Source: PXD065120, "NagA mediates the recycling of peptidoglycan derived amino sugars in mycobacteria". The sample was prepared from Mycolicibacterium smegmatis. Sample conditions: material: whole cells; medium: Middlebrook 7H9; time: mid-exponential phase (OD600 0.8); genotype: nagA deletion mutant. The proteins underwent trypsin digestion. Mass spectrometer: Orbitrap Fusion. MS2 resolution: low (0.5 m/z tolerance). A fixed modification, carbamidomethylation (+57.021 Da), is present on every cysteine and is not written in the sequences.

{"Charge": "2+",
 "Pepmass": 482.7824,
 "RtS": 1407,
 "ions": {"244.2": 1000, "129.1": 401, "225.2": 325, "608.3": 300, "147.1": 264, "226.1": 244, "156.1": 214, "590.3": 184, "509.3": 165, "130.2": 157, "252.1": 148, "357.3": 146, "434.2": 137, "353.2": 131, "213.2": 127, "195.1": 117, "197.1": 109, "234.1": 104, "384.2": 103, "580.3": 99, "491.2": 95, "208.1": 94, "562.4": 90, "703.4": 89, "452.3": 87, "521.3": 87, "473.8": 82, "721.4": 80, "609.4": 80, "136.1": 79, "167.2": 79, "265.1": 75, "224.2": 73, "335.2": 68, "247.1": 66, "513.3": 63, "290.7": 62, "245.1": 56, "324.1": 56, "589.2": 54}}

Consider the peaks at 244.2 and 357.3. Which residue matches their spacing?
The spacing comes out at 113.1. That corresponds to leucine or isoleucine (L/I), residue mass 113.1.

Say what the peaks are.
129.1 y1-H2O
147.1 y1
224.2 a3
234.1 b3-H2O
244.2 y2
252.1 b3
335.2 b4-H2O
353.2 b4
357.3 y3
434.2 b5-H2O
452.3 b5
473.8 prec-H2O^2+
491.2 b6-H2O
509.3 b6
513.3 y5
580.3 a7
590.3 b7-H2O
608.3 b7
609.4 b7 M+1
703.4 b8-H2O
721.4 b8

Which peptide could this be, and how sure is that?
GGHTVGVIPK
Match confidence: firm, 99%

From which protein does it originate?
Cytokinin riboside 5'-monophosphate phosphoribohydrolase (MSMEG_5087, A0R2E9), residues 72 to 81.

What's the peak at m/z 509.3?
The peak at m/z 509.3 is the ion b6, which here means the first 6 residues (GGHTVG), charge 1+.